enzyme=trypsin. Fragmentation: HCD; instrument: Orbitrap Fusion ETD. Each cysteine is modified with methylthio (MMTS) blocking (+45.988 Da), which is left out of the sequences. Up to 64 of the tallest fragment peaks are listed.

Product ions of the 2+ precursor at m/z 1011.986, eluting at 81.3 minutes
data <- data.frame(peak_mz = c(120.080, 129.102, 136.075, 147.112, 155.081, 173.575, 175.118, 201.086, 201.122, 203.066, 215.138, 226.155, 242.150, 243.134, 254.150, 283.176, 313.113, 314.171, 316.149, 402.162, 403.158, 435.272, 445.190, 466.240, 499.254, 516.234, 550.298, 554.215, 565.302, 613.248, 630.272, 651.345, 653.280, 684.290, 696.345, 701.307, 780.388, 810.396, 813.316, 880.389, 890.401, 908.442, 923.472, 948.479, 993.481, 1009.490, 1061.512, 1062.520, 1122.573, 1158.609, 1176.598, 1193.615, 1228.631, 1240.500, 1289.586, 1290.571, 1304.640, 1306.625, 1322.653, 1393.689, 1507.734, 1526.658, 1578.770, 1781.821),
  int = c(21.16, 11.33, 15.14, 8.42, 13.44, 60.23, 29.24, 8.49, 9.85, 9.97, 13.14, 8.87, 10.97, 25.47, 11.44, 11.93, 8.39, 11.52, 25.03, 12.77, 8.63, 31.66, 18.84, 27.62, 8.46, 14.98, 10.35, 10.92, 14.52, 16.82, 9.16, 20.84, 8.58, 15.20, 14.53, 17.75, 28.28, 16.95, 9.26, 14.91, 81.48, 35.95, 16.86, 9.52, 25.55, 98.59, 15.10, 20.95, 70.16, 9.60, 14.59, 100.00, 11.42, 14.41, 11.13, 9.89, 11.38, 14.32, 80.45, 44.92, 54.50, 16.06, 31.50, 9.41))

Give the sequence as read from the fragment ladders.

Neutral precursor mass: 2021.957 Da, from m/z 1011.986 at charge 2+.

y ions in order from the C-terminus, measured from water plus a proton (19.018):
y1 175.118: +156.100 = R
y3 435.272: +260.154 = tentatively F + L/I, order unknown
y4 550.298: +115.026 = D
y5 651.345: +101.047 = T
y6 780.388: +129.043 = E
y7 908.442: +128.054 = Q
y8 1009.490: +101.048 = T
y9 1122.573: +113.083 = L/I
y10 1193.615: +71.042 = A
y11 1322.653: +129.038 = E
y12 1393.689: +71.036 = A
y13 1507.734: +114.045 = N
y14 1578.770: +71.036 = A
Delta mass, final y ion to intact peptide (MH+): 444.19 = an open gap

b ions in order from the N-terminus, measured from a proton (1.007):
b2 203.066: +202.059 = tentatively A + M, or D + S, order unknown
b3 316.149: +113.083 = L/I
b4 445.190: +129.041 = E
b5 516.234: +71.044 = A
b6 630.272: +114.038 = N
b7 701.307: +71.035 = A

So far the sequence reads [202.059 Da]LEANAEALTQETD[260.154 Da]R, with masses in place of the unread parts. I and L are not distinguished.

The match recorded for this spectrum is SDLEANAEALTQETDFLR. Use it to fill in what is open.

The gap of 202.059 is SD, calculated 202.059.
The gap of 260.154 is FL, calculated 260.152.
The peptide's calculated mass is 2021.954 Da.

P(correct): 0.99
Peak annotations: 120.080 = immonium F; 175.118 = y(1); 201.086 = int(EA); 203.066 = b(2); 215.138 = int(LT); 243.134 = int(LE); 314.171 = int(LEA); 316.149 = b(3); 435.272 = y(3); 445.190 = b(4); 516.234 = b(5); 550.298 = y(4); 613.248 = b(6)-NH3; 630.272 = b(6); 651.345 = y(5); 701.307 = b(7); 780.388 = y(6); 813.316 = b(8)-NH3; 908.442 = y(7); 1009.490 = y(8); 1122.573 = y(9); 1176.598 = y(10)-NH3; 1193.615 = y(10); 1304.640 = y(11)-H2O; 1322.653 = y(11); 1393.689 = y(12); 1507.734 = y(13); 1578.770 = y(14)